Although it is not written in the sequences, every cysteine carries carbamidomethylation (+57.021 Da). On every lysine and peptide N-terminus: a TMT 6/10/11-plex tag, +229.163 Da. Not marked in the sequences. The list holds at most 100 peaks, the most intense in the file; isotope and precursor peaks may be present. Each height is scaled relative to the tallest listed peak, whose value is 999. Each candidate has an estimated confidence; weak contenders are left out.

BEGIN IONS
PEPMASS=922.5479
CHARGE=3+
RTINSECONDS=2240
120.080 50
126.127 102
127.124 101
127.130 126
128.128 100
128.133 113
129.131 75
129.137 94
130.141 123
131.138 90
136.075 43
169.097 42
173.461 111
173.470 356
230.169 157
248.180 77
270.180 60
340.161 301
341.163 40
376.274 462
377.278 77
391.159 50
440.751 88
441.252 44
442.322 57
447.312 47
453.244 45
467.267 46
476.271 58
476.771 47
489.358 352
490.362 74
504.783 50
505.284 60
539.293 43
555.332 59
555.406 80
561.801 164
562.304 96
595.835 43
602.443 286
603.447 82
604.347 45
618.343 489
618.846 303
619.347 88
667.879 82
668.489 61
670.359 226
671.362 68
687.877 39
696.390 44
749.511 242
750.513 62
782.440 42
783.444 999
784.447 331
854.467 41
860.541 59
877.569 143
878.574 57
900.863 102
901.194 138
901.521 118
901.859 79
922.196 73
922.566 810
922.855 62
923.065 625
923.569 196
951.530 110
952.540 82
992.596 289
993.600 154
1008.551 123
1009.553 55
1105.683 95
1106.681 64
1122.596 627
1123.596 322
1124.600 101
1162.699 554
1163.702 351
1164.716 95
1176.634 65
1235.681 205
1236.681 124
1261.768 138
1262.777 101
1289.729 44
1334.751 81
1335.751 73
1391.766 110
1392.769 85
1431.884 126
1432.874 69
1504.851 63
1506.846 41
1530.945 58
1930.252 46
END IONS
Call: PIDDLPAGNIVGLVGIDQFLLK
Est. probability: 99%
Close rivals: n/a
Mods: only the fixed ones | Molecular formula: C123[13C]8H215N27[15N]2O35 | Calculated mass: 2764.6144 Da | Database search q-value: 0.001 | Species: Chaetomium thermophilum | Specificity: one end was not made by the enzyme | Order taken from the database: P1-D3, P6-A7
Peak annotations:
  376.274 y1
  489.358 y2
  602.443 y3
  749.511 y4
  877.569 y5
  992.596 y6
  1105.683 y7
  1162.699 y8
  1261.768 y9
  1431.884 y11
  1530.945 y12
  555.332 b3
  670.359 b4
  783.444 b5
  951.530 b7
  1008.551 b8
  1122.596 b9
  1235.681 b10
  1334.751 b11
  1391.766 b12
  1504.851 b13
  860.541 y5-NH3
  169.097 int. PA
  270.180 int. IVG
  340.161 int. PAGN
  391.159 int. DQF
  453.244 int. PAGNI
  120.080 immonium F
  230.169 tag ion
  126.127 reporter ion
  127.124 reporter ion
  127.130 reporter ion
  128.128 reporter ion
  128.133 reporter ion
  129.131 reporter ion
  129.137 reporter ion
  130.141 reporter ion
  131.138 reporter ion
  341.163 int. PAGN M+1
  377.278 y1 M+1
  490.362 y2 M+1
  603.447 y3 M+1
  671.362 b4 M+1
  750.513 y4 M+1
  784.447 b5 M+1
  878.574 y5 M+1
  952.540 b7 M+1
  993.600 y6 M+1
  1009.553 b8 M+1
  1106.681 y7 M+1
  1123.596 b9 M+1
  1124.600 b9 M+2
  1163.702 y8 M+1
  1236.681 b10 M+1
  1262.777 y9 M+1
  1335.751 b11 M+1
  1392.769 b12 M+1

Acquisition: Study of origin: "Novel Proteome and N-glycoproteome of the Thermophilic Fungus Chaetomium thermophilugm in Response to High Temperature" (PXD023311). Source organism: Thermochaetoides thermophila. Conditions of this sample: strain: CGMCC 3.17990; material: mycelium; medium: CCM medium; time: 3 days growth; temperature: 30, 50 and 55 °C mixed in one TMT set; fraction: 15. Digested with trypsin. The peptide ions were fragmented by HCD; the mass spectrometer was Q Exactive Plus.